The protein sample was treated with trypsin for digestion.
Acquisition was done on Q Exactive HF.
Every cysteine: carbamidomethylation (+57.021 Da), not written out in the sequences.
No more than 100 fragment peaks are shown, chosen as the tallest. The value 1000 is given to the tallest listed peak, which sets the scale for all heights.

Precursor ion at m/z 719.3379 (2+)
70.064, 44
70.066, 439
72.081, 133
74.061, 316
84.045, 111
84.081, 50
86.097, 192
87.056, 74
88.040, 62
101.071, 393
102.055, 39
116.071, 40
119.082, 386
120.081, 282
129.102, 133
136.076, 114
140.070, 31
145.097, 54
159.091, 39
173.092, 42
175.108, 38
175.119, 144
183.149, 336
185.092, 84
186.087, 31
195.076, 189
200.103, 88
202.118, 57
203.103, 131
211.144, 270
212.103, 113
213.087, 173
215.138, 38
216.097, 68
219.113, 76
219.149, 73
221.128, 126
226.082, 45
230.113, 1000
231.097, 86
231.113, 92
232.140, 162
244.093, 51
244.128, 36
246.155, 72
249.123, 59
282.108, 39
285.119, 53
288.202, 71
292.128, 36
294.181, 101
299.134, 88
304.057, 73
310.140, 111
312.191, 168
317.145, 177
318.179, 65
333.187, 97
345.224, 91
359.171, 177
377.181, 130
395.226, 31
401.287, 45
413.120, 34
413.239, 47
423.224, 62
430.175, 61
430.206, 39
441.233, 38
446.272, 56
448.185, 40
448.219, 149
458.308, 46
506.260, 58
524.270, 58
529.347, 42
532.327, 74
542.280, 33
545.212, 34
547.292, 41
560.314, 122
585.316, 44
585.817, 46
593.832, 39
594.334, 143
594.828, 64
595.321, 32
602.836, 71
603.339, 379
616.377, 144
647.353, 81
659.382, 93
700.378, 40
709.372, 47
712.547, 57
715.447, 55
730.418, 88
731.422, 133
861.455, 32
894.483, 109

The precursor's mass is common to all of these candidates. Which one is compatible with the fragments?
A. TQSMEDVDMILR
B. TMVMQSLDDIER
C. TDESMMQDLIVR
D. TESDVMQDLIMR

Candidate A. Matched b and y ion counts: 9 for A, 1 for B, 1 for C and 4 for D.

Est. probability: 99%
Peak assignments: imm. V = 72.08, a1 = 74.06, imm. E-H2O = 84.05, imm. L/I = 86.10, imm. D = 88.04, imm. Q = 101.07, imm. E = 102.06, y1 = 175.12, a2 = 202.12, b2-H2O = 212.10, b2-NH3 = 213.09, b2 = 230.11, y2 = 288.20, b3-H2O = 299.13, b3 = 317.15, y3 = 401.29, b4-H2O = 430.18, b4 = 448.19, y4 = 532.33, y5 = 647.35, y7 = 861.46
Probable second peptide in the scan: ETPLTYAVNLSAR, charge 2, m/z 717.88; its peaks: b2 = 231.10, y2 = 246.16, y3 = 333.19, b4 = 441.23, y4 = 446.27, b5 = 542.28, y5 = 560.31, y6 = 659.38, y7 = 730.42